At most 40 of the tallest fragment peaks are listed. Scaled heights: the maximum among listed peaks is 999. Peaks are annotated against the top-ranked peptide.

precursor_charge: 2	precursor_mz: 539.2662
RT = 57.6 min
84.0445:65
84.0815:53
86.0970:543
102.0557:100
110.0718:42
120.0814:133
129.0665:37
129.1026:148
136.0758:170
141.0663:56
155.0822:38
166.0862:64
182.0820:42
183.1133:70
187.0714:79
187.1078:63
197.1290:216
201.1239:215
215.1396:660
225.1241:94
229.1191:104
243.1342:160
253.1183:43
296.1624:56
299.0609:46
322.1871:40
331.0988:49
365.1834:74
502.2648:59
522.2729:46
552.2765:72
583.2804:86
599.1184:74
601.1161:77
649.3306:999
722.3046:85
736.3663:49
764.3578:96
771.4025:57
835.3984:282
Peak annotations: 166.0862 is y1, 322.1871 is y2, 552.2765 is y4, 649.3306 is y5, 764.3578 is y6, 835.3984 is y7, 243.1342 is b2, 225.1241 is b2-18, 296.1624 is b3-18, 102.0557 is a1, 215.1396 is a2, 187.0714 is AD internal, 84.0445 is imm. E-18, 86.0970 is imm. L/I, 120.0814 is imm. F
Interpretation: ELADPTERF
Posterior probability: 99%
Molecular formula: C47H72N12O17
Calculated mass: 1076.5138 Da
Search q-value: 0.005
Source protein: E3 ubiquitin-protein ligase RNF187 (RNF187, Q5TA31)
Species: Homo sapiens
Neutral mass: 1076.518 Da

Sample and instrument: The sample is from Homo sapiens. Sample details: extract: MHC class I immunoprecipitated peptides. Prep note: protease digestion skipped. What were the spectra measured on? orbitrap.